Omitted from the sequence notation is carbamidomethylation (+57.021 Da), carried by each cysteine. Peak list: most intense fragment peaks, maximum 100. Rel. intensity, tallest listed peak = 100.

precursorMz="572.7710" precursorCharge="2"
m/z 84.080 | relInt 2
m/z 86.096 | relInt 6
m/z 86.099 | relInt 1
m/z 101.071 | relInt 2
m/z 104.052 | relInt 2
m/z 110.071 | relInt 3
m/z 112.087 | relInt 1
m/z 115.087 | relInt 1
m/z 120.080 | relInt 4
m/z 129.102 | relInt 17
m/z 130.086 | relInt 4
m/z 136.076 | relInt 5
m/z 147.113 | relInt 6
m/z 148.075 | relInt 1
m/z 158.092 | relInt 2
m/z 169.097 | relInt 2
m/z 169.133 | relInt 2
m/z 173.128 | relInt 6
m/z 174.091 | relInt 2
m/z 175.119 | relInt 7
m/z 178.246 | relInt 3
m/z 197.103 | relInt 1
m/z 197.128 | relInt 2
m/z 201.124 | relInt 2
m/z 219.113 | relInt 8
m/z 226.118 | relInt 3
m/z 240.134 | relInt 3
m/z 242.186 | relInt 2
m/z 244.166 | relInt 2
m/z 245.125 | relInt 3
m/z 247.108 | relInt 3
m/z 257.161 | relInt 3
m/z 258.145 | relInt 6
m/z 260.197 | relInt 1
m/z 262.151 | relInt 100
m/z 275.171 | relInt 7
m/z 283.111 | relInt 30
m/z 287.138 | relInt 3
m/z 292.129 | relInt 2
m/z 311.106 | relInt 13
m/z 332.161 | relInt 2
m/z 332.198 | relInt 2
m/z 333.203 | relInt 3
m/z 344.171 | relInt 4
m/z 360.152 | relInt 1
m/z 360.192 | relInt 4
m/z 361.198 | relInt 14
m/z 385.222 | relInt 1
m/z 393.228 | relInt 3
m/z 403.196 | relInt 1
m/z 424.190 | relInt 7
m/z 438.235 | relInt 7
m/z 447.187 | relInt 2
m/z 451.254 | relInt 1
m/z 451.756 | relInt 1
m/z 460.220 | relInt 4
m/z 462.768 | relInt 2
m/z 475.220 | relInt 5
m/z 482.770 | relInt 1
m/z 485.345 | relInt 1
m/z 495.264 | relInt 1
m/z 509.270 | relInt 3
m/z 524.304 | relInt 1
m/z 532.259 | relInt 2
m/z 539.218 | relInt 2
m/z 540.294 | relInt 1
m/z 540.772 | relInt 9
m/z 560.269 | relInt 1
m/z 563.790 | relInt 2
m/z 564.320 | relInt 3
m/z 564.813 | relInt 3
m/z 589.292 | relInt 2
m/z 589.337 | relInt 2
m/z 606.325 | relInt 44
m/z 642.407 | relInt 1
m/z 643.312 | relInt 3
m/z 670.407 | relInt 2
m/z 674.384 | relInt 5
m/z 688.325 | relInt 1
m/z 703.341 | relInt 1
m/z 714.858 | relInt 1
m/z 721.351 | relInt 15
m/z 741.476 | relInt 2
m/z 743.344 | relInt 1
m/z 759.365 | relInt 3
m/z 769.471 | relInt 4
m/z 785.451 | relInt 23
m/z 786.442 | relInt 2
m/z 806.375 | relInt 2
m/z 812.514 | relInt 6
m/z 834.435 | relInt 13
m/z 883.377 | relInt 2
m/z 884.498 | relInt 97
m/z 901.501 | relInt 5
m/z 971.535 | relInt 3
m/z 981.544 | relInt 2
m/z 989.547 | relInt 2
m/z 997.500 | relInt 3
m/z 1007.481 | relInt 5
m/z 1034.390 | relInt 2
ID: M(+15.99)YIDPAYQK
Conf.: 99%
Not ruled out: none
Mods: oxidation on M1; Elemental formula: C52H77N11O16S; Calculated monoisotopic mass: 1143.5270 Da; Matched intensity: 38%; Order taken from the database: none
Marked peaks:
imm(K-NH3): 84.080
imm(L/I): 86.096
imm(Q): 101.071
imm(M): 104.052
y1-H2O: 129.102
y1-NH3: 130.086
imm(Y): 136.076
y1: 147.113
b2-CH4SO: 247.108
y2-H2O: 257.161
y2-NH3: 258.145
y2: 275.171
a2: 283.111
b2: 311.106
PAY internal: 332.161
b3-CH4SO: 360.192
b3: 424.190
y3: 438.235
DPAY internal: 447.187
PAYQ internal: 460.220
b4-CH4SO: 475.220
y4: 509.270
b4: 539.218
precursor-CH4SO²⁺: 540.772
y5-NH3: 589.292
y5: 606.325
b6-CH4SO: 643.312
y6-H2O: 703.341
y6: 721.351
b7-CH4SO: 806.375
y7: 834.435
y8: 997.500
Probable co-eluting peptide: FGRPVLVDSR, charge 2, m/z 573.32; its peaks: y1 175.119, y2 262.151, b3 361.198, b6 670.407, b7 769.471, y7 785.451, b8 884.498, b9 971.535

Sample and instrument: Sample species: Prevotella intermedia ATCC 25611 = DSM 20706. Sample details: strain: ATCC 25611. The digestion used trypsin. What were the spectra measured on? Orbitrap Fusion Lumos.